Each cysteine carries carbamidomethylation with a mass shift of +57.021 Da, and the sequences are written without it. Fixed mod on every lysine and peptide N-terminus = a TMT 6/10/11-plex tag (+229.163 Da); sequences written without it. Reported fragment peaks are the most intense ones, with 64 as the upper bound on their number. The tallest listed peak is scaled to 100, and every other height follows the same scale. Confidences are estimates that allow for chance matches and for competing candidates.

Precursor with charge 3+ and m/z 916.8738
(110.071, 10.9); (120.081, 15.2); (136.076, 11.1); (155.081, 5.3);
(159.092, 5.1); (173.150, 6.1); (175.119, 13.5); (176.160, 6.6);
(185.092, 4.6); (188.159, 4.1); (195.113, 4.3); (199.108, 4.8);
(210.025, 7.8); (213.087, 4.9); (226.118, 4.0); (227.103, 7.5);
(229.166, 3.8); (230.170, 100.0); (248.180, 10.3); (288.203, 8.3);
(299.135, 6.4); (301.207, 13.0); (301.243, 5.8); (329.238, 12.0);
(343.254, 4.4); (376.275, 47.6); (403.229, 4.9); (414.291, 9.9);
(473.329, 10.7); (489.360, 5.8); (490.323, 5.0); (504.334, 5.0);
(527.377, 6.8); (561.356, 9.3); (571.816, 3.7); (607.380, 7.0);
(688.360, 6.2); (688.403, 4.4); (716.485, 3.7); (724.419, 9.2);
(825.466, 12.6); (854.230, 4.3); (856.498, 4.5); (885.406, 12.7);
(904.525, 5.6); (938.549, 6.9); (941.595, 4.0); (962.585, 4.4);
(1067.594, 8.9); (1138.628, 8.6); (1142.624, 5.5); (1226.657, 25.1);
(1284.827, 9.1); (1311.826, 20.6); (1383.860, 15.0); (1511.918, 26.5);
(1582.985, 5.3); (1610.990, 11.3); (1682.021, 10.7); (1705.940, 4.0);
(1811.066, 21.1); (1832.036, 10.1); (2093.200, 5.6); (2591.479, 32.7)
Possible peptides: {"ALIEAEKVAQVAEITYGQK": "99%"}
Elemental formula: C116[13C]12H213N26[15N]3O36
Monoisotopic mass: 2747.6042 Da
Intensity explained: 52%
Bond coverage: 16 of 18
Protein match: Erlin-2 (ERLIN2, O94905)
Residues: 214-232
Residues the ladder does not order: A5-E6, V8-A9
Labelled peaks:
mz,ion
136.076,Imm-Y
230.170,whole tag
301.207,b1
376.275,y1
414.291,b2
504.334,y2
527.377,b3
561.356,y3
607.380,b7²⁺
724.419,y4
825.466,y5
856.498,b6
938.549,y6
962.585,b14²⁺
1067.594,y7
1138.628,y8
1383.860,b9
1511.918,b10
1582.985,a11
1610.990,b11
1682.021,b12
1811.066,b13
2093.200,y15

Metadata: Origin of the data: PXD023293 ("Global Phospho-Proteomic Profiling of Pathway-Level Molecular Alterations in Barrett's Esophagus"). The sample under study is from Homo sapiens. Sample conditions: material: esophageal biopsy; multiplexed: Barrett's esophagus, paired adjacent normal and non-Barrett's control biopsies. Proteolysis was carried out with trypsin. The mass spectrometer used for acquisition was Q Exactive HF-X. Peaks come from MaxQuant's processed lists, in which most multiply charged fragments are given as 1+.